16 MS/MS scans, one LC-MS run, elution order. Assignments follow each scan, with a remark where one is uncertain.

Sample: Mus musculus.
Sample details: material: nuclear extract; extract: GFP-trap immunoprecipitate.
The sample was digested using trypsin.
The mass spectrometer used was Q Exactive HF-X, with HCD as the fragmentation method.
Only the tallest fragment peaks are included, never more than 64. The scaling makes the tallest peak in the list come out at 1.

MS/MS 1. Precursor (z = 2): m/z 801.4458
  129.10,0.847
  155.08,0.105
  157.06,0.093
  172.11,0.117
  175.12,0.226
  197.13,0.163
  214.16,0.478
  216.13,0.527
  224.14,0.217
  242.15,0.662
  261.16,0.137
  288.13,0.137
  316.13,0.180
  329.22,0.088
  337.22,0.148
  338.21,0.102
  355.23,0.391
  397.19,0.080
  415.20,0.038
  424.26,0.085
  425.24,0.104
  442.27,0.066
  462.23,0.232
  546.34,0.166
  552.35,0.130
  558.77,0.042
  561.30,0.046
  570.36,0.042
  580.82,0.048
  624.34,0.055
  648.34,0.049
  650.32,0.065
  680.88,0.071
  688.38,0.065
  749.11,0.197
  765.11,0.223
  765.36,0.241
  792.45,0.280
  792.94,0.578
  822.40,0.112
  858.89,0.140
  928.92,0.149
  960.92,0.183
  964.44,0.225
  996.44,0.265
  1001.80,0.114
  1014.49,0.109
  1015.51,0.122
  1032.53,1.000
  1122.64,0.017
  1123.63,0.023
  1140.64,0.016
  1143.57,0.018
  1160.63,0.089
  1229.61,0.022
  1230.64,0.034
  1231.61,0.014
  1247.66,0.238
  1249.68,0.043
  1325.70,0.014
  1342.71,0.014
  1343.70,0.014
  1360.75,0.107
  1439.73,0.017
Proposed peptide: QLISKPLSSSVSNNK - secure
Theoretical neutral mass: 1600.8784 Da | Bonds covered: 9 of 14 | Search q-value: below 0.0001
Ion assignments: 129.10 = y1-H2O | 214.16 = a2 | 216.13 = int SK | 224.14 = b2-H2O | 242.15 = b2 | 261.16 = y2 | 329.22 = int ISK | 337.22 = b3-H2O | 338.21 = b3-NH3 | 355.23 = b3 | 424.26 = b4-H2O | 425.24 = b4-NH3 | 442.27 = b4 | 462.23 = y4 | 552.35 = b5-H2O | 561.30 = y5 | 570.36 = b5 | 580.82 = y11^2 | 624.34 = y12^2 | 648.34 = y6 | 680.88 = y13^2 | 792.45 = parent-H2O^2 | 792.94 = parent-NH3^2 | 822.40 = y8 | 1015.51 = y10-NH3 | 1032.53 = y10 | 1123.63 = b11-NH3 | 1160.63 = y11 | 1230.64 = y12-NH3 | 1247.66 = y12 | 1360.75 = y13

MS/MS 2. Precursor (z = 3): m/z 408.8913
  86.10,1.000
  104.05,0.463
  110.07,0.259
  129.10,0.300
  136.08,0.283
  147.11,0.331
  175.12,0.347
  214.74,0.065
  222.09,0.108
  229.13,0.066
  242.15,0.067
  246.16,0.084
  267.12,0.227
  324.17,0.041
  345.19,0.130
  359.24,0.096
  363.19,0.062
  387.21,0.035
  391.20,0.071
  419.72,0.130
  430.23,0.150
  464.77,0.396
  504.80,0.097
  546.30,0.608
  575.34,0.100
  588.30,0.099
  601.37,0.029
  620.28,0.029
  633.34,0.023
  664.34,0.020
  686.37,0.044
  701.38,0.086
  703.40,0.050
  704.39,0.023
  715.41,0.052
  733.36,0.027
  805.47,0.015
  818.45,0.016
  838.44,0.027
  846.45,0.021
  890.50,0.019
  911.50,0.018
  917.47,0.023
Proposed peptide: LSSVHISAPGEK - probable
Theoretical neutral mass: 1223.6510 Da | Bonds covered: 5 of 11 | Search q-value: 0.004
Ion assignments: 86.10 = immonium L/I | 110.07 = immonium H | 129.10 = y1-H2O | 147.11 = y1 | 324.17 = int SVH | 419.72 = y8^2 | 430.23 = y4 | 588.30 = y6 | 701.38 = y7 | 838.44 = y8

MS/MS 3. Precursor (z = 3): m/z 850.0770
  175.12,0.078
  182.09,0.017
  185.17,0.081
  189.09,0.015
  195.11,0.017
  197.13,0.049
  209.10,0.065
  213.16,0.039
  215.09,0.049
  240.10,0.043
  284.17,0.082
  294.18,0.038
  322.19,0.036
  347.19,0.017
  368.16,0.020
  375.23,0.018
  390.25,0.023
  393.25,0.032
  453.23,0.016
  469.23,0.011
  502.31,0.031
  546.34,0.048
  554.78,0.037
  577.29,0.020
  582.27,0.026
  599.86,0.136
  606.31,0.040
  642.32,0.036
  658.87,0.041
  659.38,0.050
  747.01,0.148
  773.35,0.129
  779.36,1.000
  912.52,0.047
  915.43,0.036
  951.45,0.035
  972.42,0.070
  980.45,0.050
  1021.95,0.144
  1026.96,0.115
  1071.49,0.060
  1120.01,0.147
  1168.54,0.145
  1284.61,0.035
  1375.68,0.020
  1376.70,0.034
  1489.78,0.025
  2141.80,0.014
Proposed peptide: LVPPVVDDDEEEERQIGNTEHK - probable
Theoretical neutral mass: 2547.2089 Da | Bonds covered: 7 of 21 | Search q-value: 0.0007
Ion assignments: 185.17 = a2 | 213.16 = b2 | 284.17 = y2 | 294.18 = int VPP | 368.16 = int TEH | 393.25 = int VPPV | 606.31 = y10^2 | 747.01 = y19^3 | 779.36 = y20^3 | 972.42 = y16^2 | 1021.95 = y17^2 | 1071.49 = y18^2 | 1120.01 = y19^2 | 1168.54 = y20^2

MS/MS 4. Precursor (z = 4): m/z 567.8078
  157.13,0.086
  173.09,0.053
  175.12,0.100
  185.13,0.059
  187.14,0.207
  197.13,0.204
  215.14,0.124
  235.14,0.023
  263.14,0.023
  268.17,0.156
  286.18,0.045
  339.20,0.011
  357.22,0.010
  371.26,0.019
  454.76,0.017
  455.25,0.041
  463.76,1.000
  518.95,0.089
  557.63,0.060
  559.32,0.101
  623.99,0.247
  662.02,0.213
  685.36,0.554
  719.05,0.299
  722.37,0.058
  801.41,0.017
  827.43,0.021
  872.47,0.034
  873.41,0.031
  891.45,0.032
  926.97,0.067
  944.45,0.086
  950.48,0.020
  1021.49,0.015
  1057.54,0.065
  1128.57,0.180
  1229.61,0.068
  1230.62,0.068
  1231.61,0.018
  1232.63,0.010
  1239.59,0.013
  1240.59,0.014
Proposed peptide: LTALAEDRPLFDGPGRPSVTR - probable
Theoretical neutral mass: 2267.2022 Da | Bonds covered: 8 of 20 | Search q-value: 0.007
Ion assignments: 157.13 = int AL-CO | 173.09 = int TA | 175.12 = y1 | 185.13 = int AL | 187.14 = a2 | 197.13 = b2-H2O | 215.14 = b2 | 268.17 = b3-H2O | 286.18 = b3 | 454.76 = y9-H2O^2 | 455.25 = y9-NH3^2 | 463.76 = y9^2 | 518.95 = y14^3 | 559.32 = y5 | 623.99 = y17^3 | 685.36 = y19^3 | 719.05 = y20^3 | 891.45 = y16-NH3^2 | 926.97 = y17-NH3^2

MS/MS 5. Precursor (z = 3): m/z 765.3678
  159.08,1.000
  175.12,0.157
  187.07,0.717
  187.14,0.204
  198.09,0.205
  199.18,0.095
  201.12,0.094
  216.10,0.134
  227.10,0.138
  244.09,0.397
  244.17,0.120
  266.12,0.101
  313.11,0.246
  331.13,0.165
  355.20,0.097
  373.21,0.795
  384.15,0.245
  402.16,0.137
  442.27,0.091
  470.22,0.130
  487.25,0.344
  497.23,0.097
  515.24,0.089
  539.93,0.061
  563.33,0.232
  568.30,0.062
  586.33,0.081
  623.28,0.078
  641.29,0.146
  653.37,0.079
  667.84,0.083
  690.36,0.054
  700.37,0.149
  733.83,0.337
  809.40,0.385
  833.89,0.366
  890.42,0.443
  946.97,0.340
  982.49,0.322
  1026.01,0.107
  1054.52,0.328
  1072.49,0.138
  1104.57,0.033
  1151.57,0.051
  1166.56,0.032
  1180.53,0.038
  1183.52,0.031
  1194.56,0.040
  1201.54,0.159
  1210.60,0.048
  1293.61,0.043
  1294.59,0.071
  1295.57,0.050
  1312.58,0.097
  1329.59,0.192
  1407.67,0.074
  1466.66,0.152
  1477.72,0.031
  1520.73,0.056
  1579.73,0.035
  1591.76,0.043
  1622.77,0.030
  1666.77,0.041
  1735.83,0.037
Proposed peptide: DAGSALLSLHQEDQENVNPEK - secure
Theoretical neutral mass: 2293.0822 Da | Bonds covered: 14 of 20 | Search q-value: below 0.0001
Ion assignments: 159.08 = a2 | 187.07 = b2 | 201.12 = int LS | 216.10 = a3 | 227.10 = int PE | 244.09 = b3 | 266.12 = int HQ | 313.11 = b4-H2O | 331.13 = b4 | 355.20 = y3-H2O | 373.21 = y3 | 384.15 = b5-H2O | 402.16 = b5 | 470.22 = y4-NH3 | 487.25 = y4 | 497.23 = b6-H2O | 515.24 = b6 | 700.37 = y6 | 733.83 = y12^2 | 833.89 = y14^2 | 890.42 = y15^2 | 946.97 = y16^2 | 982.49 = y17^2 | 1026.01 = y18^2 | 1054.52 = y19^2 | 1072.49 = y9 | 1183.52 = y10-H2O | 1201.54 = y10 | 1312.58 = y11-NH3 | 1329.59 = y11 | 1466.66 = y12 | 1579.73 = y13 | 1666.77 = y14

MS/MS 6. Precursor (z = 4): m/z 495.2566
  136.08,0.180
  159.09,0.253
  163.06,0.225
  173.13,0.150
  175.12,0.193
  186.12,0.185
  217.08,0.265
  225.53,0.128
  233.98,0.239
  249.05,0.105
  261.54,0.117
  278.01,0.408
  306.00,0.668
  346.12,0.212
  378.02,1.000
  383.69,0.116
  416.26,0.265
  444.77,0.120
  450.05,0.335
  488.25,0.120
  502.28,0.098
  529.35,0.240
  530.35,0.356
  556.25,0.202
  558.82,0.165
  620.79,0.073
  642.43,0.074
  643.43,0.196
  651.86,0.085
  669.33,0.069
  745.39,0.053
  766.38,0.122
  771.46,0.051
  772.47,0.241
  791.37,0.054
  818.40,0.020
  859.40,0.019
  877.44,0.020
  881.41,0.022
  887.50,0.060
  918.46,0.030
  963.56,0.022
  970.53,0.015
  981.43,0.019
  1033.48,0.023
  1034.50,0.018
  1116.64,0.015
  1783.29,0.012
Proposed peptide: NVEFDAWLDSRKELQK - probable
Theoretical neutral mass: 1976.9956 Da | Bonds covered: 4 of 15 | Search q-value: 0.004
Ion assignments: 159.09 = immonium W | 186.12 = a2 | 444.77 = y7^2 | 502.28 = y8^2 | 558.82 = y9^2 | 651.86 = y10^2 | 1116.64 = y9

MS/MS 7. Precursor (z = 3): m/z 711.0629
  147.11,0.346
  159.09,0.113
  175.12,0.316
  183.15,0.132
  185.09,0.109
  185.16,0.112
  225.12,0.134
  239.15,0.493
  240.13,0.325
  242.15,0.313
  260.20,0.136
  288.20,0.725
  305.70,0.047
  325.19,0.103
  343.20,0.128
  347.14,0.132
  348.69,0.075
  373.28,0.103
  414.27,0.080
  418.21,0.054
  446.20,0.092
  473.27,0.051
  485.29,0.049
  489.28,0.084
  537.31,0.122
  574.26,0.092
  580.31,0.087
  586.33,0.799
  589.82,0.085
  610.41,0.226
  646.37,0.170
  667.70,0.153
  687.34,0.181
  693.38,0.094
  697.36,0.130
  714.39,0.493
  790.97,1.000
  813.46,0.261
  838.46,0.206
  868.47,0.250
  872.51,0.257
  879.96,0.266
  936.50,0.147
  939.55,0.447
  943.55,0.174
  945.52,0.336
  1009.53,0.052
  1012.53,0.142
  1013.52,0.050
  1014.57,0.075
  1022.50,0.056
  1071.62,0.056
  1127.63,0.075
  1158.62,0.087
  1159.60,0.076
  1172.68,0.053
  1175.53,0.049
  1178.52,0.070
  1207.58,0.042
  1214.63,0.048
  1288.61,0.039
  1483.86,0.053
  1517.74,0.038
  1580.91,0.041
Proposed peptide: LQTLKELFPQRSDSDLLK - probable
Theoretical neutral mass: 2130.1685 Da | Bonds covered: 7 of 17 | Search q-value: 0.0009
Ion assignments: 147.11 = y1 | 225.12 = b2-NH3 | 242.15 = b2 | 260.20 = y2 | 325.19 = b3-H2O | 343.20 = b3 | 348.69 = b6-NH3^2 | 373.28 = y3 | 446.20 = int RSDS | 838.46 = y14^2 | 879.96 = b15^2 | 936.50 = b16^2 | 945.52 = y16^2 | 1158.62 = y10

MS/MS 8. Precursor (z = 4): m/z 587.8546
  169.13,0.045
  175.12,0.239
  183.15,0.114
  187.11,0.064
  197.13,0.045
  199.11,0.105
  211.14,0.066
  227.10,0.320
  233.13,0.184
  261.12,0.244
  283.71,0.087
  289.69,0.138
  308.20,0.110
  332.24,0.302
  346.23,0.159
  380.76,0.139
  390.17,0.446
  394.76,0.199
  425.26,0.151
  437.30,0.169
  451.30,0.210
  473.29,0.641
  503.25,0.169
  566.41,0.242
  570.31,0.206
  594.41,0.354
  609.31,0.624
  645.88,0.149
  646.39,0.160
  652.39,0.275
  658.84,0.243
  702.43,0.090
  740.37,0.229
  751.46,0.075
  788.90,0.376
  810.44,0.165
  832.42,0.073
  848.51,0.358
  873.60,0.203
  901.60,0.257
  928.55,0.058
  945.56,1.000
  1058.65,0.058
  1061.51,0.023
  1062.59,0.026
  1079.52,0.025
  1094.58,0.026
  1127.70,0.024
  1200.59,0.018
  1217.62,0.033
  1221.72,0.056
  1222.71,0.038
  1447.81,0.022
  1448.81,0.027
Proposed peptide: RKVPIPPIPEYLPPVNLIHR - secure
Theoretical neutral mass: 2347.3892 Da | Bonds covered: 12 of 19 | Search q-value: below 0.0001
Ion assignments: 169.13 = int VP-CO | 175.12 = y1 | 183.15 = int PI-CO | 197.13 = int VP | 199.11 = int PE-CO | 211.14 = int PI | 227.10 = int PE | 308.20 = int PIP | 346.23 = b6^2 | 390.17 = int PEY | 394.76 = b7^2 | 425.26 = y3 | 451.30 = b8^2 | 473.29 = y8^2 | 503.25 = int IPEY | 566.41 = a5 | 594.41 = b5 | 645.88 = b11^2 | 646.39 = b11^2 isotope | 652.39 = y5 | 702.43 = b12^2 | 751.46 = y6 | 848.51 = y7 | 873.60 = a8 | 901.60 = b8 | 945.56 = y8 | 1058.65 = y9 | 1127.70 = b10 | 1221.72 = y10 | 1447.81 = y12 | 1448.81 = y12 isotope

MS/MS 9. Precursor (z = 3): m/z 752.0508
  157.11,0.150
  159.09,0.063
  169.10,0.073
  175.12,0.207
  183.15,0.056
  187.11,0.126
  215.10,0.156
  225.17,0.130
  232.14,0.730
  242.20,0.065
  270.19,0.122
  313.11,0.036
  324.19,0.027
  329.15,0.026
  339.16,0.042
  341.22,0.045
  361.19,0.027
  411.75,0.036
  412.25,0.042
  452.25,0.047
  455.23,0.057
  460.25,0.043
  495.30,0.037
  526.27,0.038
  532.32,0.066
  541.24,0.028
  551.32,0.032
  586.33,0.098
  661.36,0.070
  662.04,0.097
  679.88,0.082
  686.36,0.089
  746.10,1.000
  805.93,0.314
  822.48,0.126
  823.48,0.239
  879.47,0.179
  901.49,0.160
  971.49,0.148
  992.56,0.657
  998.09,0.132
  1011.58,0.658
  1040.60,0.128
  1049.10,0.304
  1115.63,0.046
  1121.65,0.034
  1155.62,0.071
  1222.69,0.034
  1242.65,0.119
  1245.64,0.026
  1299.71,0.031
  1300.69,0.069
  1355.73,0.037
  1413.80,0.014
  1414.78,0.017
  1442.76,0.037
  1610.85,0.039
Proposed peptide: VDVGGSEPASLSYLAFEGATKR - secure
Theoretical neutral mass: 2253.1277 Da | Bonds covered: 11 of 21 | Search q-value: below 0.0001
Ion assignments: 157.11 = y1-H2O | 175.12 = y1 | 187.11 = a2 | 215.10 = b2 | 329.15 = int DVGG | 532.32 = y5 | 661.36 = y6 | 805.93 = y15^2 | 879.47 = y8 | 992.56 = y9 | 1155.62 = y10 | 1242.65 = y11 | 1355.73 = y12 | 1442.76 = y13 | 1610.85 = y15

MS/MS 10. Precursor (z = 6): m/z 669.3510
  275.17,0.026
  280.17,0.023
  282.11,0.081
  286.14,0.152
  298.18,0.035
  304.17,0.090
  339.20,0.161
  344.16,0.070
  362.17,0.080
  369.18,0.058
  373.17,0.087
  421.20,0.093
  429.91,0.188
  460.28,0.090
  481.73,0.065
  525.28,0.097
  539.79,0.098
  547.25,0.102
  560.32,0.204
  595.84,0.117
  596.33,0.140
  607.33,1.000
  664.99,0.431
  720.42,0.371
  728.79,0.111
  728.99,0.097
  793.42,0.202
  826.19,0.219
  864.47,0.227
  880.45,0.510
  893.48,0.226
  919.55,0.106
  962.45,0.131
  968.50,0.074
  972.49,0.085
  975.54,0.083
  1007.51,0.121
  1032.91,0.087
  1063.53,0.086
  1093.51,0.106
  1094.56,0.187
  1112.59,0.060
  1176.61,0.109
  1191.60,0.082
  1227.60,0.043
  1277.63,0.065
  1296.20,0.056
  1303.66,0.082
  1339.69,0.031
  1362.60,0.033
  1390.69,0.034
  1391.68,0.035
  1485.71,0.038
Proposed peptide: AVDSPLQAGSALSHSPLFSFRPSLEEPAAEAKLPTHPR - uncertain
Ion assignments: 280.17 = int SPL-H2O | 286.14 = b3 | 298.18 = int SPL | 304.17 = y5^2 | 339.20 = int PLQ | 344.16 = int QAGS | 369.18 = int EPAA | 373.17 = b4 | 429.91 = y12^3 | 460.28 = y8^2 | 560.32 = y10^2 | 595.84 = y11^2 | 607.33 = y5 | 720.42 = y6 | 864.47 = y16-H2O^2 | 919.55 = y8

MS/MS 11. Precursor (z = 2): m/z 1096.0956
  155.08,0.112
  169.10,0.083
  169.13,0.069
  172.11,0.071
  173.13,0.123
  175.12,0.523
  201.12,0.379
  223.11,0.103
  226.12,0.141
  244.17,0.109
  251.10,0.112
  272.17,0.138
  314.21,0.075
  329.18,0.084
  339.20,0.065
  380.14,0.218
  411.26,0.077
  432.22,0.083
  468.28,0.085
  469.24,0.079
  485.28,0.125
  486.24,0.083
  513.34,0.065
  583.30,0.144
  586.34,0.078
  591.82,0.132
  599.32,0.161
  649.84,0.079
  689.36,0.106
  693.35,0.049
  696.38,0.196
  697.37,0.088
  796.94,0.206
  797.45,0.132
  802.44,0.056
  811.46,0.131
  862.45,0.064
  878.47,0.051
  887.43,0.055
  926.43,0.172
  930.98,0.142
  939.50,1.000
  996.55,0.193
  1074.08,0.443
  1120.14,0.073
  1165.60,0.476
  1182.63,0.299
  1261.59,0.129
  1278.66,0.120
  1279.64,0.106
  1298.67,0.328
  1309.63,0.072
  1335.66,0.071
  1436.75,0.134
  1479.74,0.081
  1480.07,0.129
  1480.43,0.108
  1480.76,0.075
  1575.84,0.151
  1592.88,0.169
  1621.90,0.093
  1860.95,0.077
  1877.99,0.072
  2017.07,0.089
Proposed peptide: TVIPGMPTVIPPGLTREQER - probable
Theoretical neutral mass: 2190.1831 Da | Bonds covered: 9 of 19 | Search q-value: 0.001
Ion assignments: 155.08 = int PG | 173.13 = a2 | 175.12 = y1 | 201.12 = b2 | 314.21 = b3 | 411.26 = b4 | 432.22 = y3 | 468.28 = b5 | 583.30 = y10-NH3^2 | 591.82 = y10^2 | 599.32 = b6 | 696.38 = b7 | 796.94 = y14^2 | 862.45 = y15^2 | 878.47 = b9-H2O | 930.98 = y17-NH3^2 | 939.50 = y17^2 | 1165.60 = y10-NH3 | 1182.63 = y10 | 1575.84 = y14-NH3 | 1592.88 = y14 | 1860.95 = y17-NH3 | 1877.99 = y17 | 2017.07 = b19

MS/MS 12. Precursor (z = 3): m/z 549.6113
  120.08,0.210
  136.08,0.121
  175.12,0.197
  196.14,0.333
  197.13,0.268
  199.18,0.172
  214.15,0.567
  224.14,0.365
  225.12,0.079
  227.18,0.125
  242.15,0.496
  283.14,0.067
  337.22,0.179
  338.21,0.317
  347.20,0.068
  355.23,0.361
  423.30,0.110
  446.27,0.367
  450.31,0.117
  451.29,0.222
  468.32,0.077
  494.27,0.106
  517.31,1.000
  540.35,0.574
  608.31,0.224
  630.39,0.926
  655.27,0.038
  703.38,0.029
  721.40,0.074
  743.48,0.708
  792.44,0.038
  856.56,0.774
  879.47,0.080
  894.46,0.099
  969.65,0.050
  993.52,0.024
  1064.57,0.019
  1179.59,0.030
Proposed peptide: FYQDTISALNFTAR - probable
Theoretical neutral mass: 1645.8100 Da | Bonds covered: 8 of 13 | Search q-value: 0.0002
Ion assignments: 120.08 = immonium F | 136.08 = immonium Y | 175.12 = y1 | 283.14 = a2 | 347.20 = y3 | 494.27 = y4 | 608.31 = y5 | 655.27 = b5 | 703.38 = y6-H2O | 721.40 = y6 | 792.44 = y7 | 879.47 = y8
Likely co-fragmented peptide: QLLLIAGLTR (2+, m/z 549.36): 242.15 = b2 | 355.23 = b3 | 446.27 = y4 | 468.32 = b4 | 517.31 = y5 | 630.39 = y6 | 743.48 = y7 | 856.56 = y8 | 969.65 = y9

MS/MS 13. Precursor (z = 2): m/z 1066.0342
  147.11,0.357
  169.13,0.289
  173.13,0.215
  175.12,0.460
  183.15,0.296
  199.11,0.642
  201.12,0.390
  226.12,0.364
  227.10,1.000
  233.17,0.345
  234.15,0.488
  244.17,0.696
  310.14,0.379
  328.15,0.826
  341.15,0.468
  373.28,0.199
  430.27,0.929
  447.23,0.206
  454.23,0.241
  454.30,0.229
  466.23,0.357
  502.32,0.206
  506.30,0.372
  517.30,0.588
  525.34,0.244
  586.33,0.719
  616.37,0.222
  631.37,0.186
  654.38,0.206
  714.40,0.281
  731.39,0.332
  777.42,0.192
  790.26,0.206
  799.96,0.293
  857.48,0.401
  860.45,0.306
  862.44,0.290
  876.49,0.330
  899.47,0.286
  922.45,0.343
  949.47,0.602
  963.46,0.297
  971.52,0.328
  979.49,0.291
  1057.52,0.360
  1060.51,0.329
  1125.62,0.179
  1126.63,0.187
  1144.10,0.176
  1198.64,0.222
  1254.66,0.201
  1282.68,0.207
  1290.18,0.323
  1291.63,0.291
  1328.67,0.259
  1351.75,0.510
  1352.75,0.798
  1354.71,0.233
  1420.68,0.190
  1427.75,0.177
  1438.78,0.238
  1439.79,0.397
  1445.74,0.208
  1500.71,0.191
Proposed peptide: (+42.01)-MEDDQELERKAIEELLK - probable
Theoretical neutral mass: 2130.0515 Da | Bonds covered: 7 of 16 | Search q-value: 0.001
Ion assignments: 147.11 = y1 | 373.28 = y3 | 502.32 = y4 | 631.37 = y5 | 790.26 = b6 | 799.96 = y13^2 | 857.48 = y14^2 | 1057.52 = parent-NH3^2 | 1500.71 = b12

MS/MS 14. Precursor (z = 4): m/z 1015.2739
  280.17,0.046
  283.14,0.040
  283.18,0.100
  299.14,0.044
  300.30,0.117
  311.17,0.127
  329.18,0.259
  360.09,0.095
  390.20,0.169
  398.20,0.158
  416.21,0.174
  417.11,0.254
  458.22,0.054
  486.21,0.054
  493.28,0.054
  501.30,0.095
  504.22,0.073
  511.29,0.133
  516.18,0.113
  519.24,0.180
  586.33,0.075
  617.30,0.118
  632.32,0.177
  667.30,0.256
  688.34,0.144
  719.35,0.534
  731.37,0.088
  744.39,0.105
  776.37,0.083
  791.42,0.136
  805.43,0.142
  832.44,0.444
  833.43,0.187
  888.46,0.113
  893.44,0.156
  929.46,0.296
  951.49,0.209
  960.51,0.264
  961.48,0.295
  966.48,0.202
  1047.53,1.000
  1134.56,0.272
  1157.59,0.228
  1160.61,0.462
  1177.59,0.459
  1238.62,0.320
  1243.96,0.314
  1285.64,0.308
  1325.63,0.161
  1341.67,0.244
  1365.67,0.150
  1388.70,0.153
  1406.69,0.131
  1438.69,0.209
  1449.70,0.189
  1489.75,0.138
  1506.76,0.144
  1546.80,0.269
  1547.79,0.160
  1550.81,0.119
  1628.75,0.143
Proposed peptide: SLQSLEASLHAMESTRESLKAELGTDLLSQLSLEDQK - probable
Theoretical neutral mass: 4057.0525 Da | Bonds covered: 13 of 36 | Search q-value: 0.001
Ion assignments: 311.17 = b3-H2O | 329.18 = b3 | 390.20 = y3 | 398.20 = b4-H2O | 416.21 = b4 | 458.22 = int QSLE | 511.29 = b5-H2O | 519.24 = y4 | 632.32 = y5 | 719.35 = y6 | 832.44 = y7 | 960.51 = y8 | 1047.53 = y9 | 1160.61 = y10 | 1243.96 = y34^3 | 1388.70 = y12 | 1449.70 = b27^2 | 1489.75 = y13 | 1546.80 = y14

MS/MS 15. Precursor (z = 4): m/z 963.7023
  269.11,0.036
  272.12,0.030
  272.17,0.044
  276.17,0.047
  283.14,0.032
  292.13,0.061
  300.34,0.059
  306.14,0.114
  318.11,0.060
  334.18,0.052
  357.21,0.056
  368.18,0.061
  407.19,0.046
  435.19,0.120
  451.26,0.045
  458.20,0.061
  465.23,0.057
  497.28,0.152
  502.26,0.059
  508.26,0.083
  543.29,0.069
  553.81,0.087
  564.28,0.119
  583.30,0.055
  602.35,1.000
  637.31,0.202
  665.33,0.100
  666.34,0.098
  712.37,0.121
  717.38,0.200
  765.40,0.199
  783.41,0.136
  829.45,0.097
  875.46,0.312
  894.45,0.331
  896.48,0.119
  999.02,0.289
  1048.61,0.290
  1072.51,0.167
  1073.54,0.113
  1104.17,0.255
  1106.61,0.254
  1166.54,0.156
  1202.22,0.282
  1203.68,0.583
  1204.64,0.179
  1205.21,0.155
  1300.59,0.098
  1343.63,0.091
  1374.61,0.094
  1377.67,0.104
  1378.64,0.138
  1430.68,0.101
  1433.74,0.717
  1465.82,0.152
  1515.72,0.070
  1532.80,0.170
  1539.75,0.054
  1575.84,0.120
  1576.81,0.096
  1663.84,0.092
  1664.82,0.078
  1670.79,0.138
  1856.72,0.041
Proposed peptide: TFGEMADAFKSDYFNMPVHMVPTELVEKEFWR - probable
Theoretical neutral mass: 3850.7834 Da | Bonds covered: 12 of 31 | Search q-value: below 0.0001
Ion assignments: 306.14 = b3 | 318.11 = int GEM | 334.18 = int PVH | 357.21 = int VEK | 368.18 = int VHM | 407.19 = a4 | 435.19 = b4 | 465.23 = int MPVH | 508.26 = y3 | 553.81 = y8^2 | 637.31 = y4 | 666.34 = y16^3 | 717.38 = y11^2 | 765.40 = y5 | 894.45 = y6 | 999.02 = y16^2 | 1072.51 = b28^3 | 1106.61 = y8 | 1300.59 = b23-NH3^2 | 1377.67 = y22^2 | 1433.74 = y11 | 1532.80 = y12 | 1663.84 = y13

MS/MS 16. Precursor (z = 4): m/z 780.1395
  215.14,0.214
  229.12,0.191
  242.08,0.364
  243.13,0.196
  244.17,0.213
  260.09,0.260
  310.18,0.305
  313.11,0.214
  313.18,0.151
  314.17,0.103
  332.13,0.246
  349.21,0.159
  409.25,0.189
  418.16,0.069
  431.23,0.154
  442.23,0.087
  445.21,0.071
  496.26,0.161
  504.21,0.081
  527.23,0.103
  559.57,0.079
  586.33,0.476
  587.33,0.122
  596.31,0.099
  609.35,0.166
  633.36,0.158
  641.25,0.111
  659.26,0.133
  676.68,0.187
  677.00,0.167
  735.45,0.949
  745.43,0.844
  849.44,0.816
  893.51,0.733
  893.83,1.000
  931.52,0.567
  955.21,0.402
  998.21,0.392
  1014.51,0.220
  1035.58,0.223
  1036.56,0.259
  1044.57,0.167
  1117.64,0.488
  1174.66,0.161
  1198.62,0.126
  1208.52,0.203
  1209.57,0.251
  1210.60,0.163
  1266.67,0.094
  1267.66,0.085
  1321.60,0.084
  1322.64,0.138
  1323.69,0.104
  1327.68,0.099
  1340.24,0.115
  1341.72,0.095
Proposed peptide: AIQPDAGYYNDLVPPIGMLNNPMNAVTTK - probable
Theoretical neutral mass: 3116.5311 Da | Bonds covered: 8 of 28 | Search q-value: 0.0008
Ion assignments: 313.18 = b3 | 349.21 = y3 | 431.23 = y8^2 | 596.31 = b6 | 633.36 = y6 | 849.44 = y16^2 | 1208.52 = b11 | 1321.60 = b12